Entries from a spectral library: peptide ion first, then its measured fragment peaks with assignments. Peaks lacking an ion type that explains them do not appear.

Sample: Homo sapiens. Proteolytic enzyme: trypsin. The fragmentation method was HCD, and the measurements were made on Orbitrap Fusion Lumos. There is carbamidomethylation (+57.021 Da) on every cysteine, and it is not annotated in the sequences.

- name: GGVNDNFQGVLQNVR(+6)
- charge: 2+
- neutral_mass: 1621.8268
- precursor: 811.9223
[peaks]
120.0811: 339 <Imm-F>
181.1399: 172 <y1+>
214.1190: 156 <b3+>
285.1562: 280 <QGV internal>
394.2513: 210 <y3+>
522.3100: 281 <y4+>
635.3954: 548 <y5+>
734.4665: 142 <y6+>
791.4846: 999 <y7+>
902.5180: 195 <y8-NH3+>
919.5439: 742 <y8+>
1066.6129: 482 <y9+>
1180.6533: 295 <y10+>
1295.6888: 161 <y11+>
Confidence: secure, 99%